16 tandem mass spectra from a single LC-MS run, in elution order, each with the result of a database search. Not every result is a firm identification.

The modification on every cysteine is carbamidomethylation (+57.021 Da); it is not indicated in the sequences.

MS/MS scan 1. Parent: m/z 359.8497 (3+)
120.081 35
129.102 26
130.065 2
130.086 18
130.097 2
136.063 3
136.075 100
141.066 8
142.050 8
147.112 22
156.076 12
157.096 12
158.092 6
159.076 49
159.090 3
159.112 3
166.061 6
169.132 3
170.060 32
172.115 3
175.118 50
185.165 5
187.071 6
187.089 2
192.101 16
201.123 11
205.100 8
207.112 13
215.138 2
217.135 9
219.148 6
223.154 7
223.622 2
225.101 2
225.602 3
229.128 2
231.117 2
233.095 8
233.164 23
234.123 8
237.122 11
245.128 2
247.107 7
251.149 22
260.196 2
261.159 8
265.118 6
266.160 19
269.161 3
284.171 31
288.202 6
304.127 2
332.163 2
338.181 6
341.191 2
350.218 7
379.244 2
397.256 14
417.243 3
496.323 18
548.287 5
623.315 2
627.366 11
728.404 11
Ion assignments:
| m/z | ion |
|---|---|
| 147.112 | y1 +K |
| 284.171 | y2 +H |
| 397.256 | y3 +L |
| 496.323 | y4 +V |
| 627.366 | y5 +M |
| 728.404 | y6 +T |
| 187.071 | b2 +N(+0.98)A |
| 129.102 | y1-H2O |
| 130.086 | y1-NH3 |
| 266.160 | y2-H2O |
| 379.244 | y3-H2O |
| 159.076 | a2 |
| 332.163 | int(TMV) |
| 350.218 | int(VLH) |
| 136.075 | immonium Y |
Call: N(+0.98)AYTMVLHK
How sure: 0.98
Residues whose order the peaks leave open: N1-A2

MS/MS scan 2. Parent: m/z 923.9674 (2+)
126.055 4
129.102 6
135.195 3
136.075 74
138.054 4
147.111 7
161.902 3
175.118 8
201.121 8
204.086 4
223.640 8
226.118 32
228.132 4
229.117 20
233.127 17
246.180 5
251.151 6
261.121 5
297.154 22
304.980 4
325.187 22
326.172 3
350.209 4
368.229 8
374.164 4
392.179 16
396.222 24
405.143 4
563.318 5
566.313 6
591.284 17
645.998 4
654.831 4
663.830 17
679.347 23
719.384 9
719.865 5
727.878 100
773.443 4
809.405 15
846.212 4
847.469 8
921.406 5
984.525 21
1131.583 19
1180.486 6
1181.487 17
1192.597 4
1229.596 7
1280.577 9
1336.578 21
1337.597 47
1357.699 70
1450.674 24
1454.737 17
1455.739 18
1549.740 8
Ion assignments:
| m/z | ion |
|---|---|
| 147.111 | y1 +K |
| 246.180 | y2 +V |
| 563.318 | y5 +PGY |
| 847.469 | y7 +QR |
| 984.525 | y8 +H |
| 1131.583 | y9 +F |
| 566.313 | y9^2+ |
| 1357.699 | y11 +PE |
| 679.347 | y11^2+ |
| 1454.737 | y12 +P |
| 727.878 | y12^2+ |
| 809.405 | y13^2+ +Y |
| 229.117 | b2 +ID |
| 392.179 | b3 +Y |
| 129.102 | y1-H2O |
| 374.164 | b3-H2O |
| 201.121 | a2 |
| 233.127 | int(YP-CO) |
| 261.121 | int(YP) |
| 136.075 | immonium Y |
| 1455.739 | y12 isotope |
Call: IDYPPEFHQRPGYVK with an M+1 precursor
How sure: 0.99
Protein match: YTH domain-containing protein 1 (Ythdc1, E9Q5K9) | Species: Mus musculus | Residues whose order the peaks leave open: I1-D2, P5-E6, Q9-R10, P11-Y13

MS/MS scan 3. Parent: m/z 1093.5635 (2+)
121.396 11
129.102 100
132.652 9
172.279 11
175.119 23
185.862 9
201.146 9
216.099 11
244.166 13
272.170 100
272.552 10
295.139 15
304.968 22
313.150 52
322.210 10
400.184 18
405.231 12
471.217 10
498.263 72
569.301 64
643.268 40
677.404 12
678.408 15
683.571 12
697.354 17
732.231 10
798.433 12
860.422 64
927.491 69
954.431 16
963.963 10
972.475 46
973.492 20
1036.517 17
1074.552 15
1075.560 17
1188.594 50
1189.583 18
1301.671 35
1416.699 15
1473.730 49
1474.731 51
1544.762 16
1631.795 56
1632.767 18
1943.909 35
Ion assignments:
| m/z | ion |
|---|---|
| 175.119 | y1 +R |
| 272.170 | y2 +P |
| 498.263 | y4 +PE |
| 569.301 | y5 +A |
| 697.354 | y6 +Q |
| 860.422 | y7 +Y |
| 973.492 | y8 +I |
| 1074.552 | y9 +T |
| 1188.594 | y10 +N |
| 1301.671 | y11 +I |
| 1416.699 | y12 +D |
| 1473.730 | y13 +G |
| 1544.762 | y14 +A |
| 1631.795 | y15 +S |
| 972.475 | y18^2+ +PSQ |
| 1036.517 | y19^2+ +K |
| 963.963 | y18-NH3^2+ |
| 322.210 | b3-NH3 |
| 216.099 | int(SQ) |
| 295.139 | int(PSQ-H2O) |
| 313.150 | int(PSQ) |
| 471.217 | int(PSQSA) |
| 1075.560 | y9 isotope |
| 1474.731 | y13 isotope |
Call: IKPSQSAGDINTIYQAPEPR with an M+1 precursor
How sure: 0.99
Protein match: Mitogen-activated protein kinase kinase kinase 3 (Map3k3, Q61084) | Species: Mus musculus | Residues whose order the peaks leave open: P3-Q5, P17-E18

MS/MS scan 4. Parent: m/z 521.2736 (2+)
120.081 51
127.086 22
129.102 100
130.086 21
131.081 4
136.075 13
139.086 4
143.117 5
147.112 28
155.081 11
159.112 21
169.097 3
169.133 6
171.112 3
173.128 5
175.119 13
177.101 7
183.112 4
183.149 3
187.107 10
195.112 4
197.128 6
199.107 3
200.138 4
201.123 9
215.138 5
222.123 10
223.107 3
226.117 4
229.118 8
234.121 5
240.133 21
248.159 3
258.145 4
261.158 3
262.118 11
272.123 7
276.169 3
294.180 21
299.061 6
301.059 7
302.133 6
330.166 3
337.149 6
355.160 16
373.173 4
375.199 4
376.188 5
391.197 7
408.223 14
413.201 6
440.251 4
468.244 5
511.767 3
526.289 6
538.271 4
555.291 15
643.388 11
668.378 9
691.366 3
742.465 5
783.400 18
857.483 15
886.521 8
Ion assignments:
| m/z | ion |
|---|---|
| 147.112 | y1 +K |
| 294.180 | y2 +F |
| 408.223 | y3 +N |
| 555.291 | y4 +F |
| 668.378 | y5 +L |
| 783.400 | y6 +D |
| 258.145 | b2 +EK |
| 373.173 | b3 +D |
| 129.102 | y1-H2O |
| 130.086 | y1-NH3 |
| 276.169 | y2-H2O |
| 391.197 | y3-NH3 |
| 240.133 | b2-H2O |
| 355.160 | b3-H2O |
| 468.244 | b4-H2O |
| 511.767 | p-H2O^2+ |
| 375.199 | int(LFN) |
| 376.188 | int(DLF) |
| 120.081 | immonium F |
Call: EKDLFNFK with an M+1 precursor
How sure: 0.99
Protein match: E3 ubiquitin-protein ligase BRE1A (Rnf20, Q5DTM8) | Species: Mus musculus | Residues whose order the peaks leave open: E1-K2

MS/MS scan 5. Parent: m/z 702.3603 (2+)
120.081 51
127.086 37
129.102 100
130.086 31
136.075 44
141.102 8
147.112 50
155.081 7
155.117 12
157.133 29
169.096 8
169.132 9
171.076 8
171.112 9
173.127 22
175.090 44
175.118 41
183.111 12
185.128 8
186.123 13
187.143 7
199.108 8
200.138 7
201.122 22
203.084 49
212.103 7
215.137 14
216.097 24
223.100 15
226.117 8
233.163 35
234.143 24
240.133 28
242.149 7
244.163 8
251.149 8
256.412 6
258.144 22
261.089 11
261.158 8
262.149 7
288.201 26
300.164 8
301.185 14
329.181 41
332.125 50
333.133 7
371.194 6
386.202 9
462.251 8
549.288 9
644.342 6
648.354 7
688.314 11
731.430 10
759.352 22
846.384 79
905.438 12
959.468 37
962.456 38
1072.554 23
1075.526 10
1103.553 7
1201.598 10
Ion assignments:
| m/z | ion |
|---|---|
| 147.112 | y1 +K |
| 234.143 | y2 +S |
| 462.251 | y4 +LN(+0.98) |
| 549.288 | y5 +S |
| 648.354 | y6 +V |
| 905.438 | y8 +PC |
| 962.456 | y9 +G |
| 201.122 | b2 +IS |
| 258.144 | b3 +G |
| 329.181 | b4 +A |
| 129.102 | y1-H2O |
| 130.086 | y1-NH3 |
| 183.111 | b2-H2O |
| 240.133 | b3-H2O |
| 173.127 | a2 |
| 301.185 | a4 |
| 216.097 | int(SGA) |
| 242.149 | int(GAI) |
Call: ISGAIGPCVSLN(+0.98)SK
How sure: 0.95
Protein match: Protein transport protein Sec23A (Sec23a, Q01405) | Species: Mus musculus | Residues whose order the peaks leave open: I1-S2, P7-C8, L11-N12

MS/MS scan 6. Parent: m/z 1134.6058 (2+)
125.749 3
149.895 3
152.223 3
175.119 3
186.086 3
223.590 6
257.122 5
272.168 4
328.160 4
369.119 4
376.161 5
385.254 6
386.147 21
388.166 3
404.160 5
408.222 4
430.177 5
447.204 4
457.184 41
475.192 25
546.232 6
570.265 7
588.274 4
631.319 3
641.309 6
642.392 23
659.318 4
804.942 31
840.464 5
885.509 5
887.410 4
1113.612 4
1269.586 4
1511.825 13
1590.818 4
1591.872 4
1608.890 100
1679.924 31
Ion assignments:
| m/z | ion |
|---|---|
| 175.119 | y1 +R |
| 272.168 | y2 +P |
| 385.254 | y3 +L |
| 642.392 | y5 +KE |
| 885.509 | y7 +KD |
| 1113.612 | y9 +VE |
| 1511.825 | y13 |
| 1608.890 | y14 +P |
| 804.942 | y14^2+ |
| 1679.924 | y15 +A |
| 840.464 | y15^2+ |
| 404.160 | b5 |
| 475.192 | b6 +A |
| 588.274 | b7 +I |
| 659.318 | b8 +A |
| 1591.872 | y14-NH3 |
| 386.147 | b5-H2O |
| 457.184 | b6-H2O |
| 570.265 | b7-H2O |
| 641.309 | b8-H2O |
| 376.161 | a5 |
| 631.319 | a8 |
| 186.086 | int(GGA) |
| 257.122 | int(GGAA) |
Call: SMGGAAIAPPTSLVEKDKELPR with an M+1 precursor
How sure: 0.99
Protein match: Splicing factor 45 (Rbm17, Q8JZX4) | Species: Mus musculus | Residues whose order the peaks leave open: S1-A5, P10-L13, V14-E15, K16-D17, K18-E19

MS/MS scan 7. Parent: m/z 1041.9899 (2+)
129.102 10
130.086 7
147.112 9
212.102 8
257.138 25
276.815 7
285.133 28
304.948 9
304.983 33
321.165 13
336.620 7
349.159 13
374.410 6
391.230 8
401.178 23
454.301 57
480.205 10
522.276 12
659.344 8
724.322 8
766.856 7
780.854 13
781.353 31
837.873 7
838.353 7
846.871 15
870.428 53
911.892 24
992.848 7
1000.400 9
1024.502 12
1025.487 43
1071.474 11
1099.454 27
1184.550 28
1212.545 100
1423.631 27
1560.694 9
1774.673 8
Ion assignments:
| m/z | ion |
|---|---|
| 147.112 | y1 +K |
| 391.230 | y3 +ML |
| 522.276 | y4 +M |
| 659.344 | y5 +H |
| 870.428 | y7 +PN |
| 401.178 | b3 +RED |
| 1000.400 | b8 |
| 1099.454 | b9 +V |
| 1212.545 | b10 +L |
| 1423.631 | b12 +PN |
| 1560.694 | b13 +H |
| 780.854 | b13^2+ |
| 911.892 | b15^2+ +MM |
| 129.102 | y1-H2O |
| 130.086 | y1-NH3 |
| 837.873 | b14-NH3^2+ |
| 1071.474 | a9 |
| 1184.550 | a10 |
| 212.102 | int(PN) |
| 349.159 | int(PNH) |
| 724.322 | int(PNHMML) |
| 781.353 | b13^2+ isotope |
Call: REDESYGYVLPNHMMLK with an M+1 precursor
How sure: 0.99
Protein match: Exosome complex component 10 (Exosc10, P56960) | Species: Mus musculus | Residues whose order the peaks leave open: R1-D3, E4-Y8, P11-N12

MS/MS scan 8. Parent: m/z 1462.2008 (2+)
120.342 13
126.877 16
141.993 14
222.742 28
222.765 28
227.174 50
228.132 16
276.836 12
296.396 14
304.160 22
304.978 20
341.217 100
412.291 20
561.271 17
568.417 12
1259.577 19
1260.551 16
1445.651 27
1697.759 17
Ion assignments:
| m/z | ion |
|---|---|
| 304.160 | y2 +ER |
| 561.271 | y4 +QE |
| 1259.577 | y10 |
| 1445.651 | y11 +W |
| 227.174 | b2 +IL |
| 341.217 | b3 +N |
Call: ILNVPMSSQLAANHWNQQQAEQEER with an M+2 precursor
How sure: 0.90
Protein match: Regulator of nonsense transcripts 2 (Upf2, A2AT37) | Species: Mus musculus | Residues whose order the peaks leave open: V4-H14, N16-E21, Q22-E23, E24-R25

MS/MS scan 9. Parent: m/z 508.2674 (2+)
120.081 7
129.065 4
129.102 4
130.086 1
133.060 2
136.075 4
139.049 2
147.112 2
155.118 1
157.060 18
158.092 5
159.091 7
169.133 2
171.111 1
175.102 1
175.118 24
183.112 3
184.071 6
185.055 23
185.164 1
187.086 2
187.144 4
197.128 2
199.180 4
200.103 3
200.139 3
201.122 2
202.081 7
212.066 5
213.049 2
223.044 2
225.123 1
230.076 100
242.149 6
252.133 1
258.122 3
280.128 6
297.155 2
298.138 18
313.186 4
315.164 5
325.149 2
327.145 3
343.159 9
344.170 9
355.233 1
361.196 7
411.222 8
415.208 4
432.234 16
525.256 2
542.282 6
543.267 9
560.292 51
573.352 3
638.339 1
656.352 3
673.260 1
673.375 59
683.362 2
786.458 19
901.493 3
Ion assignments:
| m/z | ion |
|---|---|
| 175.118 | y1 +R |
| 361.196 | y2 +W |
| 432.234 | y3 +A |
| 560.292 | y4 +Q |
| 673.375 | y5 +I |
| 786.458 | y6 +I |
| 901.493 | y7 +N(+0.98) |
| 230.076 | b2 +NN(+0.98) |
| 343.159 | b3 +I |
| 158.092 | y1-NH3 |
| 344.170 | y2-NH3 |
| 415.208 | y3-NH3 |
| 542.282 | y4-H2O |
| 543.267 | y4-NH3 |
| 656.352 | y5-NH3 |
| 212.066 | b2-H2O |
| 213.049 | b2-NH3 |
| 325.149 | b3-H2O |
| 202.081 | a2 |
| 315.164 | a3 |
| 200.103 | int(QA) |
| 242.149 | int(IQ) |
| 258.122 | int(AW) |
| 313.186 | int(IQA) |
| 355.233 | int(IIQ) |
| 159.091 | immonium W |
Call: NN(+0.98)IIQAWR
How sure: 0.65
Alternative assignments: N(+0.98)NIIQAWR, 0.35
Protein match: Glycine--tRNA ligase (Gars1, Q9CZD3) | Species: Mus musculus

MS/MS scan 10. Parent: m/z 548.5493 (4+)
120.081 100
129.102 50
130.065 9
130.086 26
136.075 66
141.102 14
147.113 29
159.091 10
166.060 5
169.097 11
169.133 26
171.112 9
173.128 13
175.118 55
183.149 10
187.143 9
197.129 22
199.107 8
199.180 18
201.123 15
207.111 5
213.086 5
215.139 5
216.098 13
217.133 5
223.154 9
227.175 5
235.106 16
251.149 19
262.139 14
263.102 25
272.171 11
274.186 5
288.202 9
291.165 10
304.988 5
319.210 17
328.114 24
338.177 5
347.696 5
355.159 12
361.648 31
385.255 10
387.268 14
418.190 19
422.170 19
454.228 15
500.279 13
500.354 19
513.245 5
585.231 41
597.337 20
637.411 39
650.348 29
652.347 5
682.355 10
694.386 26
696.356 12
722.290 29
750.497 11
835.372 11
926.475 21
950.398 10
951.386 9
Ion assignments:
| m/z | ion |
|---|---|
| 175.118 | y1 +R |
| 274.186 | y2 +V |
| 500.279 | y4 +PE |
| 597.337 | y5 +P |
| 694.386 | y6 +P |
| 347.696 | y6^2+ |
| 418.190 | b8-NH3^2+ |
| 136.075 | immonium Y |
Call: EDPTPSKPVVGIIYPPPEVR with an M+1 precursor
How sure: 0.90
Residues whose order the peaks leave open: E1-Y14, P17-E18

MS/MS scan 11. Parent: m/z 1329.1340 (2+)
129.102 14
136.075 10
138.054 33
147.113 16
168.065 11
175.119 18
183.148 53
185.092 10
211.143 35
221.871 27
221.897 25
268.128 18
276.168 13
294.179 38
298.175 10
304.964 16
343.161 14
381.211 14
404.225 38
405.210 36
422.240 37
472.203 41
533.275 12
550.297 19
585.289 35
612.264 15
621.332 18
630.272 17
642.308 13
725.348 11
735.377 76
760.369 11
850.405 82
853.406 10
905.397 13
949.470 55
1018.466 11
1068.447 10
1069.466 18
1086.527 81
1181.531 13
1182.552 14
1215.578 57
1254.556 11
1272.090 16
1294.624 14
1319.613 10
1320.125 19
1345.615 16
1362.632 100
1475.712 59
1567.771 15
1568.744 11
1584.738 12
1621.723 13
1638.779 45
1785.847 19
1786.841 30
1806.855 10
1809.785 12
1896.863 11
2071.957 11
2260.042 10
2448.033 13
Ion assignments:
| m/z | ion |
|---|---|
| 147.113 | y1 +K |
| 294.179 | y2 +F |
| 422.240 | y3 +Q |
| 550.297 | y4 +Q |
| 621.332 | y5 +A |
| 735.377 | y6 +N |
| 850.405 | y7 +D |
| 949.470 | y8 +V |
| 1086.527 | y9 +H |
| 1215.578 | y10 +E |
| 1362.632 | y11 +F |
| 1475.712 | y12 +L |
| 1638.779 | y13 +Y |
| 1785.847 | y14 +F |
| 2071.957 | y17 +GTQ |
| 1272.090 | y22^2+ |
| 211.143 | b2 +LP |
| 298.175 | b3 +S |
| 585.289 | b6 +TGE |
| 642.308 | b7 +G |
| 1018.466 | b10 +TQF |
| 1181.531 | b11 +Y |
| 1294.624 | b12 +L |
| 1806.855 | b16 |
| 129.102 | y1-H2O |
| 276.168 | y2-H2O |
| 404.225 | y3-H2O |
| 405.210 | y3-NH3 |
| 533.275 | y4-NH3 |
| 1345.615 | y11-NH3 |
| 1896.863 | y15-NH3 |
| 381.211 | b4-H2O |
| 725.348 | b8-H2O |
| 853.406 | b9-H2O |
| 183.148 | a2 |
| 1319.613 | p-H2O^2+ |
| 1320.125 | p-NH3^2+ |
| 185.092 | int(PS) |
| 343.161 | int(PSTG) |
| 472.203 | int(PSTGE) |
| 136.075 | immonium Y |
| 1786.841 | y14 isotope |
Call: LPSTGEGTQFYLFEHVDNAQQFK with an M+1 precursor
How sure: 0.99
Protein match: Heme oxygenase 2 (Hmox2, O70252) | Species: Mus musculus | Residues whose order the peaks leave open: T4-E6, T8-Q9

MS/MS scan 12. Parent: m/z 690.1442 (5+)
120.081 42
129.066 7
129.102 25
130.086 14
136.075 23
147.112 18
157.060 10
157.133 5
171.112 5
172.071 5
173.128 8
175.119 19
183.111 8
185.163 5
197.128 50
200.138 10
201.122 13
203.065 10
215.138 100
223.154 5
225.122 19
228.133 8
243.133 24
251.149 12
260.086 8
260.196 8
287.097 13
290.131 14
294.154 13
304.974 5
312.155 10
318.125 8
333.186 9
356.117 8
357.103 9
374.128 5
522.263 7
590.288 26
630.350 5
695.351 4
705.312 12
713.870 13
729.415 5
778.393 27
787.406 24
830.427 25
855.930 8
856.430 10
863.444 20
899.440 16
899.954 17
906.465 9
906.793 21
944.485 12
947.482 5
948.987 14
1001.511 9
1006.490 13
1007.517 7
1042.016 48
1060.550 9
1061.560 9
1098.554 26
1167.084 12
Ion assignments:
| m/z | ion |
|---|---|
| 175.119 | y1 +R |
| 333.186 | y3 +SA |
| 590.288 | y5 +QE |
| 705.312 | y6 +D |
| 713.870 | y13^2+ |
| 787.406 | y14^2+ +F |
| 855.930 | y15^2+ +H |
| 899.440 | y16^2+ +S |
| 948.987 | y17^2+ +V |
| 1006.490 | y18^2+ +D |
| 1042.016 | y19^2+ +A |
| 1098.554 | y20^2+ +I |
| 1167.084 | y21^2+ +H |
| 778.393 | y21^3+ |
| 830.427 | y23^3+ +GV |
| 863.444 | y24^3+ +V |
| 906.465 | y25^3+ +E |
| 243.133 | b2 +EL |
| 225.122 | b2-H2O |
| 312.155 | b3-H2O |
| 215.138 | a2 |
| 172.071 | int(GN) |
| 173.128 | int(LS-CO) |
| 183.111 | int(LS-H2O) |
| 200.138 | int(NL-CO) |
| 201.122 | int(LS) |
| 203.065 | int(SN(+0.98)) |
| 223.154 | int(HI-CO) |
| 228.133 | int(NL) |
| 251.149 | int(HI) |
| 260.086 | int(SN(+0.98)G) |
| 287.097 | int(N(+0.98)GN) |
| 294.154 | int(GVH) |
| 374.128 | int(SN(+0.98)GN) |
| 120.081 | immonium F |
| 856.430 | y15^2+ isotope |
| 906.793 | y25^3+ isotope |
Call: ELSN(+0.98)GNLEVGVHIADVSHFIRPGNALDQESAR with an M+1 precursor
How sure: 0.70
Alternative assignments: ELSNGN(+0.98)LEVGVHIADVSHFIRPGNALDQESAR with an M+1 precursor, 0.15
Protein match: Exosome complex exonuclease RRP44 (Dis3, Q9CSH3) | Species: Mus musculus

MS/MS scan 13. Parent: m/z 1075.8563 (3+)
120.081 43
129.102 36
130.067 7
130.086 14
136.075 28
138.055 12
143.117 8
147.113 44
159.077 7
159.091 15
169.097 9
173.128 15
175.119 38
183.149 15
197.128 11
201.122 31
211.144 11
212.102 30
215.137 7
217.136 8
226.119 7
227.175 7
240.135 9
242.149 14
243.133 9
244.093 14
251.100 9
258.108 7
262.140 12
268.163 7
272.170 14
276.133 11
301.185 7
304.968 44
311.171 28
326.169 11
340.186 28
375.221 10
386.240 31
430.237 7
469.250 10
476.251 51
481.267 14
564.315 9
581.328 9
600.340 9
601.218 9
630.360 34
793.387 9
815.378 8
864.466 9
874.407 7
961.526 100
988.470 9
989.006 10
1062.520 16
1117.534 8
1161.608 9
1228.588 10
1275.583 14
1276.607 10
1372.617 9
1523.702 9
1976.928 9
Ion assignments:
| m/z | ion |
|---|---|
| 147.113 | y1 +K |
| 386.240 | y4 +PAA |
| 630.360 | y6 +PF |
| 864.466 | y8 +PH |
| 961.526 | y9 +P |
| 481.267 | y9^2+ |
| 581.328 | y11^2+ +SL |
| 159.077 | b2 +AS |
| 129.102 | y1-H2O |
| 130.086 | y1-NH3 |
| 201.122 | y2-NH3 |
| 240.135 | int(PAA) |
| 340.186 | int(PLE) |
| 120.081 | immonium F |
Call: ASTDNEELLQFPLELCSDSLPPHPFPAAK with an M+2 precursor
How sure: 0.90
Protein match: C2 domain-containing protein 5 (C2cd5, Q7TPS5) | Species: Mus musculus | Residues whose order the peaks leave open: A1-S2, T3-D18, S19-L20, P22-H23, P24-F25, P26-A28

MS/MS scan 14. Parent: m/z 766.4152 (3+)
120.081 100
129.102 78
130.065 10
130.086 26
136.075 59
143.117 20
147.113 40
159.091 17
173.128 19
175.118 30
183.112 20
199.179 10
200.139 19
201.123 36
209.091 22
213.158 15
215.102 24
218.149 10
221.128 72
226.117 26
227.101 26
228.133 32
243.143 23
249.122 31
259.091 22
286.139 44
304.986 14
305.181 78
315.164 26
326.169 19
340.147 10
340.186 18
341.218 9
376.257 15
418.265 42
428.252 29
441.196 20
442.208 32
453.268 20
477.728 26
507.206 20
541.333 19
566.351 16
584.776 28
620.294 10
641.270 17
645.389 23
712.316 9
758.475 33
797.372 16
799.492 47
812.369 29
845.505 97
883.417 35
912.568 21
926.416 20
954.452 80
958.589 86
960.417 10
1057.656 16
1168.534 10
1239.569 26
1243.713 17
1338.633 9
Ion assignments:
| m/z | ion |
|---|---|
| 147.113 | y1 +K |
| 218.149 | y2 +A |
| 305.181 | y3 +S |
| 418.265 | y4 +I |
| 645.389 | y6 +NI |
| 758.475 | y7 +L |
| 845.505 | y8 +S |
| 958.589 | y9 +L |
| 1057.656 | y10 +V |
| 1243.713 | y12 +DA |
| 243.143 | b2 +NK |
| 812.369 | b7 |
| 883.417 | b8 +A |
| 442.208 | b8^2+ |
| 954.452 | b9 +A |
| 477.728 | b9^2+ |
| 1168.534 | b11 +VD |
| 584.776 | b11^2+ |
| 1239.569 | b12 +A |
| 620.294 | b12^2+ |
| 1338.633 | b13 +V |
| 129.102 | y1-H2O |
| 130.086 | y1-NH3 |
| 200.139 | y2-H2O |
| 201.123 | y2-NH3 |
| 226.117 | b2-NH3 |
| 209.091 | int(PE-H2O) |
| 213.158 | int(VL) |
| 215.102 | int(VD) |
| 227.101 | int(PE) |
| 228.133 | int(LN) |
| 286.139 | int(AVD) |
| 315.164 | int(SLN) |
| 326.169 | int(PEV) |
| 341.218 | int(LNI) |
| 441.196 | int(PEVD) |
| 641.270 | int(PEVDEA) |
Call: NKPEVDEAAVDAVLSLNIISAK with an M+1 precursor
How sure: 0.99
Protein match: Kinesin-like protein KIF1B (Kif1b, Q60575) | Species: Mus musculus | Residues whose order the peaks leave open: N1-K2, P3-E7, N17-I18

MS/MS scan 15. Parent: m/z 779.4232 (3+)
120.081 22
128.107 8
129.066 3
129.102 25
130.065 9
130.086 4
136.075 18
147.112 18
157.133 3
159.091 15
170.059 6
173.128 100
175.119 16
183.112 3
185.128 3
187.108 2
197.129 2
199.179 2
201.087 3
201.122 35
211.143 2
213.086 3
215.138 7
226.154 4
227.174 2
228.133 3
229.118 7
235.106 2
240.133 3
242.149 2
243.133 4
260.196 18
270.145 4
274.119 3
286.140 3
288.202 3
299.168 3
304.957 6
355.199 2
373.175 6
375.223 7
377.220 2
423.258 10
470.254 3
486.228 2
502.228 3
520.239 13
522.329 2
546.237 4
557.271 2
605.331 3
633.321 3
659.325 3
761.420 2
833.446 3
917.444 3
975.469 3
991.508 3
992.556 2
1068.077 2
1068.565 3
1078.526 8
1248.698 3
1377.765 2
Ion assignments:
| m/z | ion |
|---|---|
| 147.112 | y1 +K |
| 260.196 | y2 +L |
| 423.258 | y3 +Y |
| 522.329 | y4 +V |
| 992.556 | y8 |
| 1248.698 | y10 +KQ |
| 1377.765 | y11 +E |
| 1068.077 | y18^2+ |
| 201.122 | b2 +TV |
| 129.102 | y1-H2O |
| 130.086 | y1-NH3 |
| 183.112 | b2-H2O |
| 270.145 | b3-H2O |
| 470.254 | b5-H2O |
| 173.128 | a2 |
| 187.108 | int(VS) |
| 199.179 | int(II-CO) |
| 215.138 | int(LE-CO) |
| 227.174 | int(II) |
| 229.118 | int(VE) |
| 243.133 | int(LE) |
| 136.075 | immonium Y |
Call: TVSSLEEIVEKQEDIIVYLK with an M+1 precursor
How sure: 0.90
Protein match: Transmembrane protein 192 (Tmem192, Q9CXT7) | Species: Mus musculus | Residues whose order the peaks leave open: T1-V2, S3-V9, K11-Q12, E13-I16

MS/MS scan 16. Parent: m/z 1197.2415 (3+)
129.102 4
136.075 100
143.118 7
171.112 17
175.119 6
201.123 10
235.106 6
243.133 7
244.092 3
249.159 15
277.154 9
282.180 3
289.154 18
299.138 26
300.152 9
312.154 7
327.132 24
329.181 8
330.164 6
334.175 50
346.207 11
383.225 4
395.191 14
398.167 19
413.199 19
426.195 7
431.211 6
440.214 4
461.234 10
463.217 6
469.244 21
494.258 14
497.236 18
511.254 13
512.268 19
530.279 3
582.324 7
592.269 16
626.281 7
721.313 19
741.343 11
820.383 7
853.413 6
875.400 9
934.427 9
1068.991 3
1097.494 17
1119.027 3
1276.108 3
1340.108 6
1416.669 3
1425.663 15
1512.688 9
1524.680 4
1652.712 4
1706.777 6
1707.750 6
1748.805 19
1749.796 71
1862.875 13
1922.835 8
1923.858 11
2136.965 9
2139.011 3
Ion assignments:
| m/z | ion |
|---|---|
| 346.207 | y3 +QAK |
| 461.234 | y4 +D |
| 592.269 | y5 +M |
| 721.313 | y6 +E |
| 820.383 | y7 +V |
| 934.427 | y8 +N |
| 1097.494 | y9 +Y |
| 1425.663 | y12 +SQI |
| 1512.688 | y13 +S |
| 1706.777 | y15 +GH |
| 1922.835 | y17 +SE |
| 2136.965 | y19 +TL |
| 1068.991 | y19^2+ |
| 1340.108 | y24^2+ |
| 171.112 | b2 +VA |
| 334.175 | b3 +Y |
| 497.236 | b4 +Y |
| 129.102 | y1-H2O |
| 201.123 | y2-NH3 |
| 329.181 | y3-NH3 |
| 1416.669 | y26-NH3^2+ |
| 143.118 | a2 |
| 469.244 | a4 |
| 235.106 | int(AY) |
| 243.133 | int(IE) |
| 244.092 | int(EN) |
| 249.159 | int(YI-CO) |
| 277.154 | int(YI) |
| 299.138 | int(YY-CO) |
| 300.152 | int(IEG) |
| 312.154 | int(LSE-H2O) |
| 327.132 | int(YY) |
| 330.164 | int(LSE) |
| 398.167 | int(AYY) |
| 431.211 | int(TLSE) |
| 440.214 | int(YYI) |
| 463.217 | int(YIEG) |
| 511.254 | int(AYYI) |
| 136.075 | immonium Y |
Call: VAYYIEGIENTVVTLSEGHSSQIYNVEMDQAK with an M+2 precursor
How sure: 0.98
Protein match: Intermembrane lipid transfer protein VPS13A (Vps13a, Q5H8C4) | Species: Mus musculus | Residues whose order the peaks leave open: V1-A2, I5-I8, E9-V13, T14-L15, S16-E17, G18-H19, S21-I23, Q30-K32

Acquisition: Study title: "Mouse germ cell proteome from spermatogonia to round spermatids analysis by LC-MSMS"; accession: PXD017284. The sample is from Mus musculus. Digestion of the proteins employed trypsin. Instrument: Q Exactive HF; fragmentation: HCD.